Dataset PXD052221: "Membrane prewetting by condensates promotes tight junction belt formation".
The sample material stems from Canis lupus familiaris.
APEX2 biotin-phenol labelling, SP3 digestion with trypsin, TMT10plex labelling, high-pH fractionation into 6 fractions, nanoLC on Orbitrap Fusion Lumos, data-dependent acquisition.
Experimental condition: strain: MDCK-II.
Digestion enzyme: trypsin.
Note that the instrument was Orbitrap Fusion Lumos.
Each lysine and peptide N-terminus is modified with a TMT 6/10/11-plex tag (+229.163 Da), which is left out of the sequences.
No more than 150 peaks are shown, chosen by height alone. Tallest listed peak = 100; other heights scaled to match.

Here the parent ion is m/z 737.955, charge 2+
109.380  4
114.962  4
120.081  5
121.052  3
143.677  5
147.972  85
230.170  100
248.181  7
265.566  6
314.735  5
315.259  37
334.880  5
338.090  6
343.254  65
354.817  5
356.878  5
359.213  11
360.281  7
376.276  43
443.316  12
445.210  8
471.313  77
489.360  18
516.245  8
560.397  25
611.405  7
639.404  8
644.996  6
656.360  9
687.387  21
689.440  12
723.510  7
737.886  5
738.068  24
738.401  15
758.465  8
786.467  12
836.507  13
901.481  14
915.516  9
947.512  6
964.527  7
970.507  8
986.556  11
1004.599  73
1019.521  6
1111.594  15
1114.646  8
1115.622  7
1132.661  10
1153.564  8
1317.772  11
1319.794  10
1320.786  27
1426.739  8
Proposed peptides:
#1 LQPAFEALK, high, 99%
Theoretical neutral mass: 1473.8961 Da
Share of listed intensity explained: 60%
Bonds covered: 7 of 8
Protein: Actin cross-linking family 7 (MACF1, A0A8C0TGK1)
Measured neutral mass: 1473.895 Da
Matched peaks: Imm-F (120.081), whole tag (230.170), a1 (315.259), b1 (343.254), y1 (376.276), a2 (443.316), internal PAFE (445.210), b2 (471.313), y2 (489.360), internal PAFEA (516.245), y3 (560.397), a4 (611.405), b4 (639.404), y4 (689.440), b5 (786.467), y5 (836.507), b6 (915.516), b7 (986.556), y7 (1004.599), y8-H2O (1114.646), y8-NH3 (1115.622), y8 (1132.661)